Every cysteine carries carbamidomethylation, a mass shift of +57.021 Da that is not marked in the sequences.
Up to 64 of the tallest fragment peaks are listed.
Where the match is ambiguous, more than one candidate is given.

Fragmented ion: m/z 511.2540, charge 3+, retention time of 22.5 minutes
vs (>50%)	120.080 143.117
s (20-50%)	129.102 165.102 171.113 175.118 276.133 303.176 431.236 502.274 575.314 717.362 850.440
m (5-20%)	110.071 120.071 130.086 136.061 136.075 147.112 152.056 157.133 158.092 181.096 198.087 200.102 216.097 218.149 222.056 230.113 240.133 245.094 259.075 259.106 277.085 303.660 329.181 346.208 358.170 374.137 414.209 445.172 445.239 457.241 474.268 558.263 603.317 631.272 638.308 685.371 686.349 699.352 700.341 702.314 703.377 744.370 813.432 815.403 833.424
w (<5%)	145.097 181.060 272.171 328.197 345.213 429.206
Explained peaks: 175.118 = y1 +R, 303.176 = y3 +GA, 431.236 = y4 +Q, 502.274 = y5 +A, 603.317 = y6 +T, 717.362 = y7 +N, 631.272 = b5, 702.314 = b6 +A, 815.403 = b7 +L, 158.092 = y1-NH3, 414.209 = y4-NH3, 699.352 = y7-H2O, 700.341 = y7-NH3, 813.432 = y8-NH3, 240.133 = b2-H2O, 638.308 = b6-CH4SO, 329.181 = int LNT, 358.170 = int TAQG, 374.137 = int EPM[Oxidation], 445.172 = int PM[Oxidation]EA
Rank 1: KEPM[Oxidation]EALNTAQGAR
Assignment confidence: 99%
Precursor mass error: -3.8 ppm
Cleavages seen: 8 of 13
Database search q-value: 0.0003
Source protein: Transmembrane protein 65 (TMEM65, Q6PI78)
Measured neutral mass: 1530.740 Da
Probable co-eluting peptide: AVFQTQQAK, charge 2, m/z 510.78; its peaks: 147.112 = y1, 171.113 = b2, 218.149 = y2, 346.208 = y3, 474.268 = y4, 575.314 = y5, 850.440 = y7

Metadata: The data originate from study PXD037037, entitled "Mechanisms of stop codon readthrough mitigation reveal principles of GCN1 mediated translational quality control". The study covers Caenorhabditis elegans and Homo sapiens. Proteolysis: trypsin. Run on Q Exactive HF, fragmented with HCD.